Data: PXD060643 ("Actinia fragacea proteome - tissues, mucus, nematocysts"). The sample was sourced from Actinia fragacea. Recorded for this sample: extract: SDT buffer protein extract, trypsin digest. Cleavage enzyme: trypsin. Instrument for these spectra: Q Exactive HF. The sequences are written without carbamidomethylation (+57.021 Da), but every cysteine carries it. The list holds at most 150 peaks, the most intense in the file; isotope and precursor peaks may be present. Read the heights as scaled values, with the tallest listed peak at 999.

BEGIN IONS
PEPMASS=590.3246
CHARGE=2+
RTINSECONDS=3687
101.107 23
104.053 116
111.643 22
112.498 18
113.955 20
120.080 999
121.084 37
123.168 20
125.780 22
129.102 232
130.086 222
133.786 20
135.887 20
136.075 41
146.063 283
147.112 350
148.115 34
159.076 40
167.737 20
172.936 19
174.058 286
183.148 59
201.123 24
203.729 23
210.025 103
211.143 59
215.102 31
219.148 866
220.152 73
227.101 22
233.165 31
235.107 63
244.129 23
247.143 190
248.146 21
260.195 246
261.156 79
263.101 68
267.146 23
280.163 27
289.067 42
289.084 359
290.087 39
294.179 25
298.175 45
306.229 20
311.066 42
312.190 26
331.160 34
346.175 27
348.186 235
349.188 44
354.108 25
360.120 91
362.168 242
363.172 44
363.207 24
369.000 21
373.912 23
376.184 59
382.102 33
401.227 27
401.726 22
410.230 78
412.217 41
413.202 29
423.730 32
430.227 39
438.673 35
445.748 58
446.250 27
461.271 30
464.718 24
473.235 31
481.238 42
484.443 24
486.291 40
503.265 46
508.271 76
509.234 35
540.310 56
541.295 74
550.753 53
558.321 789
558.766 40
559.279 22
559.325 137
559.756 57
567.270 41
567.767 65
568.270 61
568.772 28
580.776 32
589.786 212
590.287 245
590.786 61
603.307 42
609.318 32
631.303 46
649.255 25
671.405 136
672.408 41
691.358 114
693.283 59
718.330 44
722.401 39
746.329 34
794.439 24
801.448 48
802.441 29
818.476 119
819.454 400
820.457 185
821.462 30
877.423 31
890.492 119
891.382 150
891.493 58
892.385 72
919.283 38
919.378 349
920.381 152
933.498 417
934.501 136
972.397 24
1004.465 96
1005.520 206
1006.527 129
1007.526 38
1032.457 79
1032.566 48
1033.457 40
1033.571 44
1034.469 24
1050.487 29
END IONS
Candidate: FVDFLPLSNK (confident, 99%)
Mods: none | Elemental formula: C57H86N12O15 | Mass error: +0.9 ppm | Intensity explained: 51% | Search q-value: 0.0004 | Termini: one end was not made by the enzyme | Order not fixed by the main ion series: none
Identified fragments: {"101.107": "immonium K", "120.080": "immonium F", "121.084": "immonium F M+1", "129.102": "y1-H2O", "130.086": "y1-NH3", "147.112": "y1", "148.115": "y1 M+1", "183.148": "int. LP-CO", "201.123": "int. LS", "211.143": "int. LP", "215.102": "int. VD", "219.148": "a2", "220.152": "a2 M+1", "235.107": "int. DF-CO", "244.129": "y2-NH3", "247.143": "b2", "248.146": "b2 M+1", "261.156": "y2", "263.101": "int. DF", "280.163": "int. PLS-H2O", "298.175": "int. PLS", "331.160": "y3-NH3", "348.186": "y3", "349.188": "y3 M+1", "362.168": "b3", "363.172": "b3 M+1", "376.184": "int. DFL", "401.227": "y7-NH3++", "401.726": "y7-NH3++ M+1", "412.217": "int. PLSN", "461.271": "y4", "473.235": "int. DFLP", "481.238": "a4", "508.271": "y9-NH3++", "509.234": "b4", "540.310": "y5-H2O", "541.295": "y5-NH3", "558.321": "y5", "559.325": "y5 M+1", "671.405": "y6", "672.408": "y6 M+1", "801.448": "y7-NH3", "818.476": "y7", "933.498": "y8", "934.501": "y8 M+1", "1032.566": "y9", "1033.571": "y9 M+1"}